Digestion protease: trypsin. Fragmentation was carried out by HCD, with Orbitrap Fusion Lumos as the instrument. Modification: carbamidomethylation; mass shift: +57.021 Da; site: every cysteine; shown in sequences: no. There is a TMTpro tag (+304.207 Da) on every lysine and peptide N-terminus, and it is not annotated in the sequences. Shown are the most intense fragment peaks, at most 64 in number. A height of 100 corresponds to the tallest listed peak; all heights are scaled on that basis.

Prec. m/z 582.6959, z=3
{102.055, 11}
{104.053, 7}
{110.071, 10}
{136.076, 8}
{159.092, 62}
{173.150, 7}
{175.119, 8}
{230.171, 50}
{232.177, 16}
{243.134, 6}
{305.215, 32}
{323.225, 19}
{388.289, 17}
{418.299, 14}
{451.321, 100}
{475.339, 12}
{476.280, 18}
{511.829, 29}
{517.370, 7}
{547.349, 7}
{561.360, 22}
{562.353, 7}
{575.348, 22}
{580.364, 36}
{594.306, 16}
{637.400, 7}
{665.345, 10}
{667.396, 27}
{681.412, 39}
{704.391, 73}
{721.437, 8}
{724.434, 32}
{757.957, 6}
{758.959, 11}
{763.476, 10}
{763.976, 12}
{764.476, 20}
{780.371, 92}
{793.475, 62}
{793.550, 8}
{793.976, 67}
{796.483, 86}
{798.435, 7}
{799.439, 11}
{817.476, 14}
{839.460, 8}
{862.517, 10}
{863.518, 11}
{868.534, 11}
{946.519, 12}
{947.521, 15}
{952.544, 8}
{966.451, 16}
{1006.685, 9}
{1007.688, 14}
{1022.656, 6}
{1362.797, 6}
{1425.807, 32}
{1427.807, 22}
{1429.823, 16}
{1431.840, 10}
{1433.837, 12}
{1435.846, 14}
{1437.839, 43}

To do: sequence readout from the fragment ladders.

Taking the precursor at m/z 582.6959 with its charge of 3+, we get a neutral mass of 1745.066 Da.

y ladder, read from the C-terminal end, beginning with water plus a proton (19.018):
y1 451.321: +432.303 = K(+304.21)
y2 637.400: +186.079 = W
y3 724.434: +87.034 = S
y4 839.460: +115.026 = D
y5 952.544: +113.084 = L/I
From the last y ion to the intact peptide (MH+): 793.53 = a gap that fits G + K(+304.21), after taking off the terminal +304.21 (order open)

Partial sequence: (793.53 Da)LDSWK. Any L could be I.

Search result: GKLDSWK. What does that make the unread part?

(+304.21)-GK(+304.21) accounts for the 793.53 gap (calc. 793.531).
Calculated mass 1745.066 Da; observed 1745.066 Da.

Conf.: firm
Explained peaks: 159.09 (immonium W); 305.22 (tag ion); 451.32 (y1); 511.83 (b4²⁺); 637.40 (y2); 724.43 (y3); 839.46 (y4); 952.54 (y5); 1022.66 (b4)
Probably mixed in: NGVEIEMSEK (3+), giving 476.28 (b2); 575.35 (b3); 580.36 (y2); 667.40 (y3); 704.39 (b4); 798.44 (y4); 817.48 (b5); 946.52 (b6)